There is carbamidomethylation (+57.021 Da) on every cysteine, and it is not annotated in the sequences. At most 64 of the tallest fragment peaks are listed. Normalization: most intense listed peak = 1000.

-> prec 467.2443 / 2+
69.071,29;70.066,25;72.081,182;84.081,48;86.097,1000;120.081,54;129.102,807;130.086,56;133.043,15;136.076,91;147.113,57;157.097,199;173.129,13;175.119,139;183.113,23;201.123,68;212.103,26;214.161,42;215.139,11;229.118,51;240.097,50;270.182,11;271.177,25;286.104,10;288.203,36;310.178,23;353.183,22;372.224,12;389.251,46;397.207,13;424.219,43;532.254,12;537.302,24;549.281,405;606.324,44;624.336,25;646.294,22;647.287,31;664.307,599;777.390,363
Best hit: GVIDCTLR
Posterior probability: 0.99
Also possible: none close
Chemical formula: C38H68N12O13S
Monoisotopic mass: 932.4750 Da
Precursor error: -1.0 ppm
Bonds covered: 6 of 7
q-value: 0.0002
From protein: ADP/ATP translocase (DPMN_023716, A0A9D4RBM8)
Residues the ladder does not order: G1-V2
Identified fragments:
mz,ion
175.119,y1
288.203,y2
389.251,y3
549.281,y4
664.307,y5
777.390,y6
157.097,b2
270.182,b3
271.177,y2-17
372.224,y3-17
532.254,y4-17
647.287,y5-17
129.102,a2
201.123,internal ID-28
215.139,internal TL
229.118,internal ID
72.081,immonium V
86.097,immonium L/I
133.043,immonium C(cam)

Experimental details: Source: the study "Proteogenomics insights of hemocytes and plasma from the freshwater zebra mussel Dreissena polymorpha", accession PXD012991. Source organism: Dreissena polymorpha. Proteins run briefly into SDS-PAGE, excised as a single band, trypsin digested; peptides analysed by LC-MS/MS on a Q Exactive HF. Digestion protease: trypsin.